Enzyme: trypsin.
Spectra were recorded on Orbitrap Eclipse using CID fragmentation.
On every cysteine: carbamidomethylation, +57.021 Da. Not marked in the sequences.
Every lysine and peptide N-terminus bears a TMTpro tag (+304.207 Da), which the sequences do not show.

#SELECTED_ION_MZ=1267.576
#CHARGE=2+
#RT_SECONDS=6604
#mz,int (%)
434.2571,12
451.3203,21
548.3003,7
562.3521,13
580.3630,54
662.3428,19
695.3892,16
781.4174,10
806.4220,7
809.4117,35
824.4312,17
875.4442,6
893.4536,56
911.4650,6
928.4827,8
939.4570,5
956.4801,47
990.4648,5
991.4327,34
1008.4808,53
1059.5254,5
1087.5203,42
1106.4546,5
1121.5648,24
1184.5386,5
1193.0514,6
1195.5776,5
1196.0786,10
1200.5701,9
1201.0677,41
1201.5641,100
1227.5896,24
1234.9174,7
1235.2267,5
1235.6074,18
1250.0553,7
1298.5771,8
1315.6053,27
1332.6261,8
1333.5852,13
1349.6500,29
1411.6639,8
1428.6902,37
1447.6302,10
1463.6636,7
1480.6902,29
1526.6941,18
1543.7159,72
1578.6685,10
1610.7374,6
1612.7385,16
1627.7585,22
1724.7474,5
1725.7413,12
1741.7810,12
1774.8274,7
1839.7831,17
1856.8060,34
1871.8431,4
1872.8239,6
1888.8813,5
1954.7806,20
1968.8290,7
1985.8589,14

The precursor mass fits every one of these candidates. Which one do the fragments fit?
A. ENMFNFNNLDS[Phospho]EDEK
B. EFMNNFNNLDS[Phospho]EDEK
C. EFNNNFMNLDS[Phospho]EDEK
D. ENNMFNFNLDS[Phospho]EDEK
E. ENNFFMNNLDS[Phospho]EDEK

(E)
Matched b and y fragment ions: 17 for A, 16 for B, 16 for C, 18 for D and 21 for E.

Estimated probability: 99%
Interpreted peaks: 451.3203 (y1 +K); 580.3630 (y2 +E); 695.3892 (y3 +D); 824.4312 (y4 +E); 991.4327 (y5 +S[Phospho]); 1106.4546 (y6 +D); 1333.5852 (y8 +NL); 1447.6302 (y9 +N); 1578.6685 (y10 +M); 1725.7413 (y11 +F); 434.2571 (b1 +E); 548.3003 (b2 +N); 662.3428 (b3 +N); 809.4117 (b4 +F); 956.4801 (b5 +F); 1087.5203 (b6 +M); 1201.5641 (b7 +N); 1315.6053 (b8 +N); 1428.6902 (b9 +L); 1543.7159 (b10 +D); 1954.7806 (b13 +S[Phospho]ED); 562.3521 (y2-H2O); 806.4220 (y4-H2O); 893.4536 (y5-H3PO4); 1008.4808 (y6-H3PO4); 1121.5648 (y7-H3PO4); 1235.6074 (y8-H3PO4); 1349.6500 (y9-H3PO4); 1480.6902 (y10-H3PO4); 1627.7585 (y11-H3PO4); 1774.8274 (y12-H3PO4); 1888.8813 (y13-H3PO4); 1968.8290 (y13-H2O); 939.4570 (b5-NH3); 1184.5386 (b7-NH3); 1298.5771 (b8-NH3); 1411.6639 (b9-NH3); 1526.6941 (b10-NH3); 1612.7385 (b11-H3PO4); 1741.7810 (b12-H3PO4); 1856.8060 (b13-H3PO4); 1985.8589 (b14-H3PO4); 781.4174 (a4); 928.4827 (a5); 1059.5254 (a6)